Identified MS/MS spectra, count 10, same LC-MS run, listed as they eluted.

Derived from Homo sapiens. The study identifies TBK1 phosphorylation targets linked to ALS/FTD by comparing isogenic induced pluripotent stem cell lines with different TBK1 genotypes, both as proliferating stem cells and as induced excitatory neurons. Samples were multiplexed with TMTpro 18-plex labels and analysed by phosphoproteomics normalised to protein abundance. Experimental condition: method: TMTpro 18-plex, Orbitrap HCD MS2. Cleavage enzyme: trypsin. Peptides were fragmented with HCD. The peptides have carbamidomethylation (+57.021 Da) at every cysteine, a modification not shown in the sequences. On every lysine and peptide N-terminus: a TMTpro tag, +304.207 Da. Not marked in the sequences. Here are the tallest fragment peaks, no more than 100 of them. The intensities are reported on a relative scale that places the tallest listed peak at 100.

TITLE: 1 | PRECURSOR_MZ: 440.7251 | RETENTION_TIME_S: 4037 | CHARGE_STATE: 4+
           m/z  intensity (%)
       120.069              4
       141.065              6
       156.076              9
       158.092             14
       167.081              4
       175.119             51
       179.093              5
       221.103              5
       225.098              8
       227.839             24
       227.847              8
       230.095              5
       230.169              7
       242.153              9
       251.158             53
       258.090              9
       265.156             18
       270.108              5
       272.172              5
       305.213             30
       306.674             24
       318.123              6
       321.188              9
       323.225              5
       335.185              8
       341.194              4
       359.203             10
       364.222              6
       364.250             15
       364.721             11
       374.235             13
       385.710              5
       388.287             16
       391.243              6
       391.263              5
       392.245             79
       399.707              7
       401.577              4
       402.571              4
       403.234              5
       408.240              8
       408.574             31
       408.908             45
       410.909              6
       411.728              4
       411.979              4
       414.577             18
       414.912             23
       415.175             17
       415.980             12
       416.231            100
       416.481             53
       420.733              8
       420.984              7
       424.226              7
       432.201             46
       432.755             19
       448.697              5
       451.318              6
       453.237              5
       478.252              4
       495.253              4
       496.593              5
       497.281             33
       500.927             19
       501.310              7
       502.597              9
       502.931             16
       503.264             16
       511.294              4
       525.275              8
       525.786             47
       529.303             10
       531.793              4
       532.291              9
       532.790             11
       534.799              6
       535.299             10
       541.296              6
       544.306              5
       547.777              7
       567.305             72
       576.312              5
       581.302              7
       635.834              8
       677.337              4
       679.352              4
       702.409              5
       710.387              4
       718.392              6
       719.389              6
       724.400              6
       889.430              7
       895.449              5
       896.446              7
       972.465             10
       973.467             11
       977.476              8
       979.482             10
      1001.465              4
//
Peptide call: SHT[+79.9663]GEKPCR, high
Formula: C58[13C]14H121N18[15N]4O24PS
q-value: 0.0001
Marked peaks: 158.092 is y1-NH3 | 175.119 is y1 | 230.095 is internal-PC-CO | 258.090 is internal-PC | 265.156 is b2(2+) | 305.213 is cleaved tag | 306.674 is b3-H3PO4(2+) | 318.123 is y2-NH3 | 335.185 is b4-H3PO4(2+) | 364.250 is a1 | 392.245 is b1 | 399.707 is b5-H3PO4(2+) | 415.175 is y3-NH3 | 416.231 is p-H3PO4(4+) | 416.481 is p-H3PO4(4+) isotope | 432.201 is y3 | 432.755 is y4(2+) | 448.697 is b5(2+) | 497.281 is y5(2+) | 501.310 is a2 | 511.294 is b2-H2O | 525.786 is y6(2+) | 529.303 is b2 | 567.305 is y7-H3PO4(2+) | 635.834 is y8-H3PO4(2+)

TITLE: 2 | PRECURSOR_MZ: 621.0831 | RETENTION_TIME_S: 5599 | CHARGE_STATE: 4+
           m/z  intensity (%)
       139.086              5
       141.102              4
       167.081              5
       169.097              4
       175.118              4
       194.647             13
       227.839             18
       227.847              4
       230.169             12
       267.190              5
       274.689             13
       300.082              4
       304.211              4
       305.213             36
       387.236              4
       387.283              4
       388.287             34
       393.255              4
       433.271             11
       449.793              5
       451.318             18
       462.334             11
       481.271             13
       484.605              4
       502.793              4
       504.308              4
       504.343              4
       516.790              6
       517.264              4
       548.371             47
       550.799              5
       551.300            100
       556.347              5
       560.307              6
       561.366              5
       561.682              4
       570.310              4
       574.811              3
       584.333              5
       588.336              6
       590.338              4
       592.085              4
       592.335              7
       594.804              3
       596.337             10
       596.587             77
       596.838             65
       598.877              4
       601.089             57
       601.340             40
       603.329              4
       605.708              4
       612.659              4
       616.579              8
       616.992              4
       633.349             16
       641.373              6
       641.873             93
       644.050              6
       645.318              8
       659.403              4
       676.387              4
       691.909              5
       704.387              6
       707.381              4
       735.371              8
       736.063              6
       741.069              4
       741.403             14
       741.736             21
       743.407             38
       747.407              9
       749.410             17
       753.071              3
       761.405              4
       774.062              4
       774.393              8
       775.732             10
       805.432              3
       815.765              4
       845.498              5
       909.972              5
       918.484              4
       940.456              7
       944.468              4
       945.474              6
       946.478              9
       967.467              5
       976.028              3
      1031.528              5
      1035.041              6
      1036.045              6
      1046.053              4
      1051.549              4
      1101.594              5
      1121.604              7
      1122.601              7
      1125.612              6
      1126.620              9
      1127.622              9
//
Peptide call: QAEATRAS[+79.9663]PPRSPAEPK, fairly high
Formula: C91[13C]14H176N27[15N]4O35P
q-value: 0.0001
Marked peaks: 274.689 is y2(2+) | 305.213 is cleaved tag | 433.271 is b1 | 451.318 is y1 | 481.271 is b6(2+) | 504.308 is b2 | 516.790 is b7(2+) | 517.264 is b11(3+) | 548.371 is y2 | 551.300 is b8-H3PO4(2+) | 596.587 is p-H3PO4(4+) | 596.838 is p-H3PO4(4+) isotope | 616.579 is p-H2O(4+) | 616.992 is y14(3+) | 633.349 is b3 | 641.873 is y9(2+) | 645.318 is b15(3+) | 659.403 is y3-H2O | 676.387 is y10-H3PO4(2+) | 704.387 is b4 | 805.432 is b5 | 845.498 is y5 | 918.484 is b15-H3PO4(2+) | 967.467 is b15(2+) | 976.028 is y16-H3PO4(2+) | 1101.594 is b8-H3PO4

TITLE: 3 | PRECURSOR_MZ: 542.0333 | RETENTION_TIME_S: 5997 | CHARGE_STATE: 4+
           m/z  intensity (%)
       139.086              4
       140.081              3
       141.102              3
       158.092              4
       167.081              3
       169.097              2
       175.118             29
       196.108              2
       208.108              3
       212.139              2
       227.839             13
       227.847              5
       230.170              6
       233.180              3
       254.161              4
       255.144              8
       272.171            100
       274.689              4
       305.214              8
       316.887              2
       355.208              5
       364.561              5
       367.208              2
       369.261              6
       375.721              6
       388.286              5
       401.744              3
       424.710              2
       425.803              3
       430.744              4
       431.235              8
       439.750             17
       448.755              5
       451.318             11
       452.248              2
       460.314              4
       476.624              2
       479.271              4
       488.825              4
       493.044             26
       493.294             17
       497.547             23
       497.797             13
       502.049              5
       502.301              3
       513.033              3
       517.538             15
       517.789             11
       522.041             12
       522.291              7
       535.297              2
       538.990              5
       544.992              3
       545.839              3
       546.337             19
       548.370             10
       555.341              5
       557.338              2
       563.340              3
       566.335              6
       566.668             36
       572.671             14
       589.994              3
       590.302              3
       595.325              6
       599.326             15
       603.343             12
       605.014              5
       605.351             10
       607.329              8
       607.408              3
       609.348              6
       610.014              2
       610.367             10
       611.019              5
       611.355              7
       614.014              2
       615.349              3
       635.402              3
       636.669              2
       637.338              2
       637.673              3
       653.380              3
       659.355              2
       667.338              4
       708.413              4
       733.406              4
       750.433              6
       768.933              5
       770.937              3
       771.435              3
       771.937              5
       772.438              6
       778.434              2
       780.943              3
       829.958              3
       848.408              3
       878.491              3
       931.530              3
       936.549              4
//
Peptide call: KLS[+79.9663]GDQPAART[+79.9663]PR, high
Formula: C74[13C]14H153N23[15N]4O31P2
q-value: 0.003
Marked peaks: 158.092 is y1-NH3 | 175.118 is y1 | 254.161 is y2-H2O | 255.144 is y2-NH3 | 272.171 is y2 | 305.214 is cleaved tag | 355.208 is y3-H3PO4 | 369.261 is b1(2+) | 375.721 is y7-H3PO4(2+) | 424.710 is y7(2+) | 425.803 is b2(2+) | 439.750 is y8-H3PO4(2+) | 460.314 is b3-H3PO4(2+) | 488.825 is b4-H3PO4(2+) | 517.538 is p-H3PO4(4+) | 517.789 is p-H3PO4(4+) isotope | 546.337 is b5-H3PO4(2+) | 595.325 is b5(2+) | 610.367 is b6-H3PO4(2+) | 653.380 is y6-H3PO4 | 659.355 is b6(2+) | 750.433 is y7-H3PO4 | 848.408 is y7 | 878.491 is y8-H3PO4

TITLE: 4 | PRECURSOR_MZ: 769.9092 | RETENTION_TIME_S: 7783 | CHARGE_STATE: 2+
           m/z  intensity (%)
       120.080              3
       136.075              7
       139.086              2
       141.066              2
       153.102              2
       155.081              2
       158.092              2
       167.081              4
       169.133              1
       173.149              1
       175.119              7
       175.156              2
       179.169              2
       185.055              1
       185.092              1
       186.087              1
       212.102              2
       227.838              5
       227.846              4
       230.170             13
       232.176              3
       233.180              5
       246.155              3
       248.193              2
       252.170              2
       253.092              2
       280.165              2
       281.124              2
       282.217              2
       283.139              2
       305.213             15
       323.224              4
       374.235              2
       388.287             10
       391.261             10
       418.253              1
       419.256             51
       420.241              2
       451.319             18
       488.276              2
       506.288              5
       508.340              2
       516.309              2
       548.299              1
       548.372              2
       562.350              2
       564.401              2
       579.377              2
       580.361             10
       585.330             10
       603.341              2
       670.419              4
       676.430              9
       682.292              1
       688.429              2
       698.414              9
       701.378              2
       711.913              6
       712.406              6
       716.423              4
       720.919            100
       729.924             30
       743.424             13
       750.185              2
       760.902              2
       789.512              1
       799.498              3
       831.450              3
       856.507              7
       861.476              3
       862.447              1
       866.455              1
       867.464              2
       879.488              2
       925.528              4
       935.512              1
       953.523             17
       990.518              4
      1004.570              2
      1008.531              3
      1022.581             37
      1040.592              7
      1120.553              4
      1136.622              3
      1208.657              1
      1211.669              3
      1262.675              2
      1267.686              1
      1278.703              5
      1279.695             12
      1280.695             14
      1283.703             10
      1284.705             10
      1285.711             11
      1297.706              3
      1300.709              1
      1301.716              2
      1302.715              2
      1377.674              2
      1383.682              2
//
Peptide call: NPS[+79.9663]IYEK, high
Formula: C54[13C]14H110N11[15N]4O22P
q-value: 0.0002
Marked peaks: 136.075 is immonium Y | 305.213 is cleaved tag | 391.261 is a1 | 419.256 is b1 | 420.241 is y4-NH3(2+) | 451.319 is y1 | 516.309 is b2 | 562.350 is y2-H2O | 580.361 is y2 | 585.330 is b3-H3PO4 | 698.414 is b4-H3PO4 | 720.919 is p-H3PO4(2+) | 743.424 is y3 | 760.902 is p-H2O(2+) | 856.507 is y4 | 861.476 is b5-H3PO4 | 925.528 is y5-H3PO4 | 990.518 is b6-H3PO4 | 1022.581 is y6-H3PO4 | 1120.553 is y6

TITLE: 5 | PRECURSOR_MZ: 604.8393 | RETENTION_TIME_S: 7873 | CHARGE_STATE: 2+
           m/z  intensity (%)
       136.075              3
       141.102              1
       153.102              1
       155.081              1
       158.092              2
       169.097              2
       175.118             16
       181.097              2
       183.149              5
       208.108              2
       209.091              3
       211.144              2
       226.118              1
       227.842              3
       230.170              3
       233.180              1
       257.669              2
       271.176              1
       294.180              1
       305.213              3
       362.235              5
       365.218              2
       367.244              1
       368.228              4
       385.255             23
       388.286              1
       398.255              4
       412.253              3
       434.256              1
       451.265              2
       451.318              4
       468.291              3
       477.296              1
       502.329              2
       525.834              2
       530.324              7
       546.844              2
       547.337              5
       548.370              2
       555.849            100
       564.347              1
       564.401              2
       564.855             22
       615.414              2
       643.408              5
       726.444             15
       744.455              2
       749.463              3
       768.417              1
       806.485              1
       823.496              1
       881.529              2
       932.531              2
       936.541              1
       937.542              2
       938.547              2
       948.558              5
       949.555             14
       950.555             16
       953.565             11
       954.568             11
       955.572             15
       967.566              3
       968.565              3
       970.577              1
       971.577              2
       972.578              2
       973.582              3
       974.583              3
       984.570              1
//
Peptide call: GPALT[+79.9663]PIR, high
Formula: C45[13C]7H91N12[15N]2O16P
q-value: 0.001
Marked peaks: 141.102 is internal-PA-CO | 158.092 is y1-NH3 | 169.097 is internal-PA | 175.118 is y1 | 183.149 is internal-PI-CO | 211.144 is internal-PI | 271.176 is y2-NH3 | 305.213 is cleaved tag | 362.235 is b1 | 367.244 is y3-H2O | 368.228 is y3-NH3 | 385.255 is y3 | 468.291 is y4-H3PO4 | 502.329 is a3 | 530.324 is b3 | 555.849 is p-H3PO4(2+) | 615.414 is a4 | 643.408 is b4 | 726.444 is b5-H3PO4 | 749.463 is y7-H3PO4 | 823.496 is b6-H3PO4

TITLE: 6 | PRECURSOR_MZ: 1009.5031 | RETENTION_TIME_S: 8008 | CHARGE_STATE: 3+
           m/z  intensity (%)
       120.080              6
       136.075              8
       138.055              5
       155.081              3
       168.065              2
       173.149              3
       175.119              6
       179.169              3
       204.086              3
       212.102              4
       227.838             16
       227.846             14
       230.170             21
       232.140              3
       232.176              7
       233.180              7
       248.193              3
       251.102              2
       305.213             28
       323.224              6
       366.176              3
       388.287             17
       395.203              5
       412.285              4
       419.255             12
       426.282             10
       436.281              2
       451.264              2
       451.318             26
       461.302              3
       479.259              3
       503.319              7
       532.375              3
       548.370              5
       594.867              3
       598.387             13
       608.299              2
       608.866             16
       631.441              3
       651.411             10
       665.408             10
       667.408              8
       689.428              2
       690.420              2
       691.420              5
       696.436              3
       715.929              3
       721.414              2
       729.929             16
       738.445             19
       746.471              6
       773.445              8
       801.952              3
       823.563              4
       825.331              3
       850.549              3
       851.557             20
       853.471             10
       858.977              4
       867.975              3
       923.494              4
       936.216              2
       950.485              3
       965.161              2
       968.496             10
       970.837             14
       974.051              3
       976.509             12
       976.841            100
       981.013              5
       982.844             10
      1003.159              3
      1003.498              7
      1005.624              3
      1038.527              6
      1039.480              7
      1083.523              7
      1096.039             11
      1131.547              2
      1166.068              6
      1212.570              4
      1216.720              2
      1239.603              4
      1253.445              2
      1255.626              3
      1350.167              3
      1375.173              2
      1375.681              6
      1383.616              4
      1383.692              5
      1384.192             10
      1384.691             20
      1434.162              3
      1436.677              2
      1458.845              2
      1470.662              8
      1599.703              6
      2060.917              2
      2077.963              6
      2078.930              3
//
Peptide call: NKPGPNIESGNEDDDAS[+79.9663]FK, high
Formula: C108[13C]21H204N27[15N]6O47P
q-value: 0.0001
Marked peaks: 120.080 is immonium F | 155.081 is internal-PG | 212.102 is internal-PN | 305.213 is cleaved tag | 366.176 is internal-PGPN | 419.255 is b1 | 426.282 is b2(2+) | 451.318 is y1 | 479.259 is internal-PGPNI | 503.319 is b4(2+) | 598.387 is y2 | 608.299 is internal-PGPNIE | 608.866 is b6(2+) | 665.408 is b7(2+) | 667.408 is y3-H3PO4 | 721.414 is b8-NH3(2+) | 729.929 is b8(2+) | 738.445 is y4-H3PO4 | 773.445 is b9(2+) | 801.952 is b10(2+) | 823.563 is a2 | 851.557 is b2 | 853.471 is y5-H3PO4 | 858.977 is b11(2+) | 923.494 is b12(2+) | 968.496 is y6-H3PO4 | 976.841 is p-H3PO4(3+) | 981.013 is b13(2+) | 1003.498 is p-H2O(3+) | 1005.624 is b4 | 1038.527 is b14(2+) | 1039.480 is y17-H3PO4(2+) | 1083.523 is y7-H3PO4 | 1096.039 is b15(2+) | 1131.547 is b16(2+) | 1166.068 is b17-H3PO4(2+) | 1212.570 is y8-H3PO4 | 1216.720 is b6 | 1239.603 is b18-H3PO4(2+) | 1255.626 is y18-H3PO4(2+) | 1458.845 is b8 | 1470.662 is y11-H3PO4 | 1599.703 is y12-H3PO4 | 2077.963 is y17-H3PO4

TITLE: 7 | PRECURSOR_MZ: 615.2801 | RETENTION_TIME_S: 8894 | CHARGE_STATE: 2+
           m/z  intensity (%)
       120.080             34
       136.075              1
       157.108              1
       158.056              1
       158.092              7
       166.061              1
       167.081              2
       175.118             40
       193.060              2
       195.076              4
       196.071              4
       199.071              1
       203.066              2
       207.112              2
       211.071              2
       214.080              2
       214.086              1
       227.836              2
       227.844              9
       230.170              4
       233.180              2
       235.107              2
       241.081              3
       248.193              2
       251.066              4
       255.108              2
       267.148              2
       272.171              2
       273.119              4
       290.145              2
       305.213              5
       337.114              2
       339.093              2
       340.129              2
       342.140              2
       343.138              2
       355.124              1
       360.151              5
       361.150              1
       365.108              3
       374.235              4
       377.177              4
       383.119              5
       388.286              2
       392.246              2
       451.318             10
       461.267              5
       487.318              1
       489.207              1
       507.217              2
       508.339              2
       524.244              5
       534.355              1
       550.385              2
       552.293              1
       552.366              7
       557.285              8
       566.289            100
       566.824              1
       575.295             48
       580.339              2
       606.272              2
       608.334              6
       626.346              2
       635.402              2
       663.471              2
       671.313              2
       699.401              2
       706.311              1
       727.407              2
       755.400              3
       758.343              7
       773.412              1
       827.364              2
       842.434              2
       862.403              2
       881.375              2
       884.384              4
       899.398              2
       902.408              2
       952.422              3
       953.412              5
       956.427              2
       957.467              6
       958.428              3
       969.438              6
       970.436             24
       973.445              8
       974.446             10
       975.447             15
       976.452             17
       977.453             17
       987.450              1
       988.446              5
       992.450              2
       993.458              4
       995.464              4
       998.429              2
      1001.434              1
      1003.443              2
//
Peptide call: S[+79.9663]SFFSDR, fairly high; else SS[+79.9663]FFSDR, very low
The peaks do not settle the modification site.
Formula: C45[13C]7H78N11[15N]2O19P
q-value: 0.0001
Marked peaks (best match): 120.080 is immonium F | 157.108 is y1-H2O | 158.092 is y1-NH3 | 175.118 is y1 | 203.066 is internal-SD | 207.112 is internal-SF-CO | 235.107 is internal-SF | 273.119 is y2-NH3 | 290.145 is y2 | 305.213 is cleaved tag | 360.151 is y3-NH3 | 377.177 is y3 | 461.267 is b2-H3PO4 | 507.217 is y4-NH3 | 524.244 is y4 | 566.289 is p-H3PO4(2+) | 606.272 is p-H2O(2+) | 608.334 is b3-H3PO4 | 671.313 is y5 | 706.311 is b3 | 755.400 is b4-H3PO4 | 758.343 is y6 | 842.434 is b5-H3PO4 | 957.467 is b6-H3PO4

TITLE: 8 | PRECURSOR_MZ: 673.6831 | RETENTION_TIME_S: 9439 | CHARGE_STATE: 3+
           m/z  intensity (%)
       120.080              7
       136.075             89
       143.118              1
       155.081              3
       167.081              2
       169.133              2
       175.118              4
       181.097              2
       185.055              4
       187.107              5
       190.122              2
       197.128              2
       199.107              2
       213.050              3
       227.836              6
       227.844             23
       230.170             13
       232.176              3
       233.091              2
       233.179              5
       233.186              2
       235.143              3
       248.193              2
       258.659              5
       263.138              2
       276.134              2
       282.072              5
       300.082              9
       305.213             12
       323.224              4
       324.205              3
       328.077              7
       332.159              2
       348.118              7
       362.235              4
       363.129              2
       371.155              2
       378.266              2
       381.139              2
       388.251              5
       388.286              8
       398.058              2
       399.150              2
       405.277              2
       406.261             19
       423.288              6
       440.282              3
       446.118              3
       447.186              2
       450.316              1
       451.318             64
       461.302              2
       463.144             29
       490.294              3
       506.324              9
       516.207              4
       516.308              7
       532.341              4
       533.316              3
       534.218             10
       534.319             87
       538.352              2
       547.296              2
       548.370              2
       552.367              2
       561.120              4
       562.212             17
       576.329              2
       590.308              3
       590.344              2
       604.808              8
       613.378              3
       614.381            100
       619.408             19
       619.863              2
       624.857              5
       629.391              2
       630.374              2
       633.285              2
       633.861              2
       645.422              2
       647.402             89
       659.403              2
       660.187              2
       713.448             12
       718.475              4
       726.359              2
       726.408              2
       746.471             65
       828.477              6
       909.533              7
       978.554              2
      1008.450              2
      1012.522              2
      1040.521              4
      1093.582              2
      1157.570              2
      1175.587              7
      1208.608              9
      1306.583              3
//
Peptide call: TQIVYS[+79.9663]DDVYK, high
Formula: C76[13C]14H142N15[15N]4O30P
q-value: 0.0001
Marked peaks: 136.075 is immonium Y | 235.143 is internal-VY-CO | 263.138 is internal-VY | 305.213 is cleaved tag | 378.266 is a1 | 398.058 is internal-S[+79.9663]DD | 406.261 is b1 | 451.318 is y1 | 506.324 is a2 | 516.308 is b2-H2O | 534.319 is b2 | 561.120 is internal-YS[+79.9663]DD | 614.381 is y2 | 619.408 is a3 | 629.391 is b3-H2O | 630.374 is b3-NH3 | 647.402 is b3 | 713.448 is y3 | 718.475 is a4 | 746.471 is b4 | 828.477 is y4 | 909.533 is b5 | 978.554 is b6-H3PO4 | 1012.522 is y6-H3PO4 | 1093.582 is b7-H3PO4 | 1175.587 is y7-H3PO4 | 1208.608 is b8-H3PO4 | 1306.583 is b8

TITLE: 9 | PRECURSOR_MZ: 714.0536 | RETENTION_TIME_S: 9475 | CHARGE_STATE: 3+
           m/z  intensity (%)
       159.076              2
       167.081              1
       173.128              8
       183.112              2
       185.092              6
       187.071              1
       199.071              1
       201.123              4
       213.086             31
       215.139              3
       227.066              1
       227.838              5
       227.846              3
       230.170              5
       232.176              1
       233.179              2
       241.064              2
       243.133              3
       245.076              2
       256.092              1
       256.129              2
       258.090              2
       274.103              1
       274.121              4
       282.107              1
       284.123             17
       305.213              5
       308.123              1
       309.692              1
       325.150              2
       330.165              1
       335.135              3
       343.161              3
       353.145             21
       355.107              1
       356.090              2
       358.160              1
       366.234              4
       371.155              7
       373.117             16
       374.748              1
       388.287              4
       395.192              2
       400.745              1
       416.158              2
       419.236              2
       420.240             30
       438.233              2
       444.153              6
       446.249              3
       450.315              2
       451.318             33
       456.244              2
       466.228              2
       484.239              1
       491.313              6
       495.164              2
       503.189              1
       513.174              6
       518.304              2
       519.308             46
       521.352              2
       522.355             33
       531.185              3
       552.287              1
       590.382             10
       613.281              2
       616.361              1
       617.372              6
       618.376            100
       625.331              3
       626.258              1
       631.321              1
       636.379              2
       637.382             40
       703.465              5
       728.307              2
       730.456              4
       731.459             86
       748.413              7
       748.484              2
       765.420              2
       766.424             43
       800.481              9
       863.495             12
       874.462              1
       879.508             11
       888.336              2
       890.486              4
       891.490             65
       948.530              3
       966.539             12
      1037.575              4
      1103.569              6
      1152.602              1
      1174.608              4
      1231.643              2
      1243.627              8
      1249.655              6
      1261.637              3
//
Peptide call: DVVICPDASLEDAK, high
Formula: C80[13C]14H156N18[15N]4O31S
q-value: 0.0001
Marked peaks: 159.076 is internal-AS | 173.128 is internal-SL-CO | 183.112 is internal-SL-H2O | 185.092 is internal-PD-CO | 187.071 is internal-DA | 201.123 is internal-SL | 213.086 is internal-PD | 215.139 is internal-LE-CO | 227.066 is internal-ED-H2O | 243.133 is internal-LE | 245.076 is internal-ED | 256.092 is internal-DAS-H2O | 258.090 is internal-CP | 274.103 is internal-DAS | 274.121 is internal-IC | 284.123 is internal-PDA | 305.213 is cleaved tag | 330.165 is internal-SLE | 358.160 is internal-LED | 371.155 is internal-PDAS | 373.117 is internal-CPD | 420.240 is b1 | 444.153 is internal-CPDA | 451.318 is y1 | 484.239 is internal-PDASL | 491.313 is a2 | 519.308 is b2 | 522.355 is y2 | 590.382 is a3 | 613.281 is internal-PDASLE | 618.376 is b3 | 625.331 is y9(2+) | 637.382 is y3 | 703.465 is a4 | 731.459 is b4 | 748.413 is y4-H2O | 766.424 is y4 | 863.495 is a5 | 879.508 is y5 | 891.490 is b5 | 948.530 is y6-H2O | 966.539 is y6 | 1037.575 is y7 | 1103.569 is b7 | 1152.602 is y8 | 1174.608 is b8 | 1231.643 is y9-H2O | 1243.627 is b9-H2O | 1249.655 is y9 | 1261.637 is b9

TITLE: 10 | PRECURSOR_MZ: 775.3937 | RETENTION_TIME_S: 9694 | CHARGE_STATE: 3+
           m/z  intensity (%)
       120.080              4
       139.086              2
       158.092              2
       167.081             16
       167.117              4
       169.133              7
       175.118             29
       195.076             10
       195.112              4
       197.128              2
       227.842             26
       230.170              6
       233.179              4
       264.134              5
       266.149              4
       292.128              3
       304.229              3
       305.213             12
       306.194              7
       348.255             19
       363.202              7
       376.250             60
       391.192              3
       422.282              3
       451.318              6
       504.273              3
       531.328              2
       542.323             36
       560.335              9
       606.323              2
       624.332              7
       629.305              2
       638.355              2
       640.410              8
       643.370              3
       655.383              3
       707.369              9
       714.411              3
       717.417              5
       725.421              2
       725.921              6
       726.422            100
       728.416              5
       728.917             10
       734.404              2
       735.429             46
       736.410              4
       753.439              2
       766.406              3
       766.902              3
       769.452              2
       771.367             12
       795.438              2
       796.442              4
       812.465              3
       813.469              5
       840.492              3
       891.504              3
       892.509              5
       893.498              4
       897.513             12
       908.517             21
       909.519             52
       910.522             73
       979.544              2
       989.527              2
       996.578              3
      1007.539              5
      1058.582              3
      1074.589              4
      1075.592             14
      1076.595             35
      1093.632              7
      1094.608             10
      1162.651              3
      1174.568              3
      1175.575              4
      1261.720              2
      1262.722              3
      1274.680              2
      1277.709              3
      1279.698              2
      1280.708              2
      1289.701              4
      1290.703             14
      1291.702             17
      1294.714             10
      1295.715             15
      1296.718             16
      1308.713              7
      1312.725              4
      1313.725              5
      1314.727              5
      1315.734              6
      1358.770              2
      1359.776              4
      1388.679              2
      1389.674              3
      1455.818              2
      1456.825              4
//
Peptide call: AM[+15.9949]TM[+15.9949]PPVS[+79.9663]PVGAEGPVVLR, high
Formula: C92[13C]7H168N23[15N]2O32PS2
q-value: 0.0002
Marked peaks: 158.092 is y1-NH3 | 175.118 is y1 | 305.213 is cleaved tag | 348.255 is a1 | 376.250 is b1 | 560.335 is b3-CH4SO | 606.323 is b3-H2O | 624.332 is b3 | 640.410 is y6 | 707.369 is b4-CH4SO | 728.416 is y15-H3PO4(2+) | 769.452 is y7 | 771.367 is b4 | 840.492 is y8 | 897.513 is y9 | 979.544 is y10-NH3 | 996.578 is y10 | 1076.595 is y11-NH3 | 1093.632 is y11 | 1162.651 is y12-H3PO4 | 1261.720 is y13-H3PO4 | 1358.770 is y14-H3PO4 | 1455.818 is y15-H3PO4 | 1456.825 is y15-H3PO4 isotope